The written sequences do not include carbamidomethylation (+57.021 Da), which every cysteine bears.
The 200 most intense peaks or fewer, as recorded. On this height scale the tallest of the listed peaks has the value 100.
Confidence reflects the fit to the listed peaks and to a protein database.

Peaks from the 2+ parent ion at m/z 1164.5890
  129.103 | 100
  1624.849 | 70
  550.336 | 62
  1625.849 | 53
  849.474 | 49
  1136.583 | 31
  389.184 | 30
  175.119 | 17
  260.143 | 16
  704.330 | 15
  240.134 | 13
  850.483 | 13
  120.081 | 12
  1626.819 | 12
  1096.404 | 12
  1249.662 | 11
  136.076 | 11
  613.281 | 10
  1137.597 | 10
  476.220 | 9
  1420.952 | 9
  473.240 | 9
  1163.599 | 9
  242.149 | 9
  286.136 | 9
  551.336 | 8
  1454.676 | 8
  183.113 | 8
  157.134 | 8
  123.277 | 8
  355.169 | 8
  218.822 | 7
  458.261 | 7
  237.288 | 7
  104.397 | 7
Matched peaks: 175.12 -> y1 | 550.34 -> y4 | 849.47 -> y7 | 1136.58 -> y10 | 1249.66 -> y11 | 1624.85 -> y14 | 260.14 -> b2 | 389.18 -> b3 | 476.22 -> b4 | 704.33 -> b6 | 458.26 -> internal-KESL | 473.24 -> internal-LDPF | 120.08 -> immonium F | 136.08 -> immonium Y | 551.34 -> y4 isotope | 850.48 -> y7 isotope | 1625.85 -> y14 isotope
Peptide matches:
  MKESLDPFMLATDLADYLVR, probable, 90%
Share of listed intensity explained: 63%
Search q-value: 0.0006
Protein: argininosuccinate lyase (arg-10, Q7S4I8)
Residues: 366-385
Taxon: Neurospora crassa

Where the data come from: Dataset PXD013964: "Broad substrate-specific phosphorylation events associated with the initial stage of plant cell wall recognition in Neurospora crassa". The sample material stems from Neurospora crassa. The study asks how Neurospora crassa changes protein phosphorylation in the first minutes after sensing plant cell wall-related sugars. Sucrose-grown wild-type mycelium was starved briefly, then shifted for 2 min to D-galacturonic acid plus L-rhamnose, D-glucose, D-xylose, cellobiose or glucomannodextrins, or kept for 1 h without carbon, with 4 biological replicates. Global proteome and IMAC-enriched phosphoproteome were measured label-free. Conditions of this sample: strain: FGSC 2489; genotype: wild type; medium: Vogel's salts, pre-grown on 2% sucrose; treatment: D-galacturonic acid + L-rhamnose; dose: 1 mM each; time: 2 minute. Digest: trypsin. Acquired on Q Exactive.